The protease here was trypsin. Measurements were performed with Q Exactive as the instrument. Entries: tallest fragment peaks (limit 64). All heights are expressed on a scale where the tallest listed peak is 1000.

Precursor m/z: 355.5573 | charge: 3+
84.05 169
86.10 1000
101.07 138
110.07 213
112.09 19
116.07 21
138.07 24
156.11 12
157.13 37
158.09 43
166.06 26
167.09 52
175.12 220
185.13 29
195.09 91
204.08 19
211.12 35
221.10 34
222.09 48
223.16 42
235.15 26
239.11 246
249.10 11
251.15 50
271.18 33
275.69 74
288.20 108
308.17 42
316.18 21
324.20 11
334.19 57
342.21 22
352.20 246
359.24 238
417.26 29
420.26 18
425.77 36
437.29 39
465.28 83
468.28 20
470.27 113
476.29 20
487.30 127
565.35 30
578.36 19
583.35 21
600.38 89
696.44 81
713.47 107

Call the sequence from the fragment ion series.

At charge 3+, a precursor m/z of 355.5573 gives a neutral mass of 1063.650 Da.

The y-ion series, read from the C-terminus, with a start of 19.018 (water plus a proton):
y1 175.12: +156.10 = R
y2 288.20: +113.08 = L/I
y3 359.24: +71.04 = A
y4 487.30: +128.06 = Q
y5 600.38: +113.08 = L/I
y6 713.47: +113.09 = L/I
Final y -> MH+: 351.19 = unidentified residues

In the b series, reading runs from the N-terminus and begins at a proton (1.007):
b(n) 352.20: +351.19 = unidentified residues
b(n) 465.28: +113.08 = L/I
b(n) 578.36: +113.08 = L/I

Putting the steps together: [351.19 Da]LLQALR. This is not a full sequence. Each L may be isoleucine.

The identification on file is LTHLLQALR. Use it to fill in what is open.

351.19: LTH, 351.191 by calculation
Its calculated mass is 1063.650 Da, and the precursor gives 1063.650.

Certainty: firm
Marked peaks: 86.10 = Imm-L/I, 239.11 = int(TH), 352.20 = b3, 359.24 = y3, 175.12 = y1, 110.07 = Imm-H, 84.05 = Imm-Q-NH3, 101.07 = Imm-Q, 487.30 = y4, 470.27 = y4-NH3, 288.20 = y2, 713.47 = y6, 600.38 = y5, 465.28 = b4, 696.44 = y6-NH3, 334.19 = b3-H2O, 251.15 = int(HL), 158.09 = y1-NH3, 223.16 = int(HL-CO), 437.29 = a4, 157.13 = int(AL-CO), 425.77 = y7²⁺, 211.12 = int(TH-CO), 221.10 = int(TH-H2O), 271.18 = y2-NH3, 417.26 = y7-NH3²⁺, 185.13 = int(AL), 342.21 = y3-NH3, 583.35 = y5-NH3, 476.29 = y8²⁺, 112.09 = Imm-R-NH3, 578.36 = b5, 324.20 = a3